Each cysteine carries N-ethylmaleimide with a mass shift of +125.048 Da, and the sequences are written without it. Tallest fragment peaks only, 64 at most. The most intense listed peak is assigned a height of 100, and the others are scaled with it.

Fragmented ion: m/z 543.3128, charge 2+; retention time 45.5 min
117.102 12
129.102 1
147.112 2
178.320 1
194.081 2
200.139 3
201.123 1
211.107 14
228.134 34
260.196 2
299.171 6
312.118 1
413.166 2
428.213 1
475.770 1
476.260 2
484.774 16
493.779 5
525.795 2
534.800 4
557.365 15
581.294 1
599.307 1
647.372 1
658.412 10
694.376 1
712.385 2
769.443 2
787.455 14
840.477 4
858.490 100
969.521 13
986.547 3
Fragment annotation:
- 129.102: y1-H2O+
- 147.112: y1+
- 200.139: a2+
- 201.123: int(SL)
- 211.107: b2-NH3+
- 228.134: b2+
- 260.196: y2+
- 299.171: b3+
- 428.213: b4+
- 484.774: y9-H2O++
- 493.779: y9++
- 534.800: prec-NH3++
- 557.365: y5+
- 658.412: y6+
- 769.443: y7-H2O+
- 787.455: y7+
- 840.477: y8-H2O+
- 858.490: y8+
- 969.521: y9-NH3+
- 986.547: y9+
Suggested sequence: VQAETPSLLK
Est. probability: 99%
Alternative assignments: -
Elemental formula: C48H84N12O16 | Theoretical neutral mass: 1084.6128 Da | Precursor mass error: -1.6 ppm | Backbone bonds with an ion: 7 of 9 | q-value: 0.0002

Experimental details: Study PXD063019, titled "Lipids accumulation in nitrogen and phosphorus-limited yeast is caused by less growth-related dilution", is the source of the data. Species in the dataset: Yarrowia lipolytica and Rhodotorula toruloides. Experimental condition: strain: IFO0880; material: cells; method: label-free data-dependent acquisition, Orbitrap Fusion Lumos. Enzyme: trypsin. The experiment used HCD for fragmentation.